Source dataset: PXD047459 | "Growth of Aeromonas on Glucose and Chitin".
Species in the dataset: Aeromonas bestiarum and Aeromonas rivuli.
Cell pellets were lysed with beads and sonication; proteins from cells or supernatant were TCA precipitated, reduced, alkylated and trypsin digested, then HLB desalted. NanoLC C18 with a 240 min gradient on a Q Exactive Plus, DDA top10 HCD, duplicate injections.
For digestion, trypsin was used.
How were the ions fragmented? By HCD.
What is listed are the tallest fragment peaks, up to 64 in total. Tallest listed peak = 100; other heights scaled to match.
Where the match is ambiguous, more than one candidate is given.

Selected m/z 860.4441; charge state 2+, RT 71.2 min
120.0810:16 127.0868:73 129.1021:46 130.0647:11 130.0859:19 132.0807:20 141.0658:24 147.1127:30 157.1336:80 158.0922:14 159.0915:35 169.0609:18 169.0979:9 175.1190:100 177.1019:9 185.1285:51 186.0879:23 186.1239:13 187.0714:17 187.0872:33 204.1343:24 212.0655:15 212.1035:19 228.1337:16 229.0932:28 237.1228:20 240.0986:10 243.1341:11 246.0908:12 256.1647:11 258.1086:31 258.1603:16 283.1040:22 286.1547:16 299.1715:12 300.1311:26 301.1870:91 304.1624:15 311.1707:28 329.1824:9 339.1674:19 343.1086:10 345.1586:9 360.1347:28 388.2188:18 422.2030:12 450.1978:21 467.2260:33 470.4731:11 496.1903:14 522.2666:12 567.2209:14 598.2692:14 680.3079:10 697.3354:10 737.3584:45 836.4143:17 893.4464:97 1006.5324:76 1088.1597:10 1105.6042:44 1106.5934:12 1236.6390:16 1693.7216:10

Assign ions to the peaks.
y1 (175.1190); y8 (893.4464); a2 (157.1336); y9 (1006.5324); b2 (185.1285); y6 (737.3584); y10 (1105.6042); b5-NH3 (467.2260); int. VTQ-H2O (311.1707); int. NN (229.0932); int. NNM (360.1347); int. ANN (300.1311); int. AN (186.0879); y2-H2O (286.1547); F immonium (120.0810); y11 (1236.6390); y2 (304.1624); y1-NH3 (158.0922); b6-NH3 (598.2692); int. NM (246.0908); int. LAN (299.1715); b3 (256.1647); b7-NH3 (697.3354); int. NMV (345.1586); int. VTQ (329.1824)

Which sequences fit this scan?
{"ALANNMVIGVTQGFER": "high, 99%"}

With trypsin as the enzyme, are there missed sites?
No site was missed.

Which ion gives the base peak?
Ion: y1. m/z: 175.1190. Corresponds to the last residue (R), charge 1+.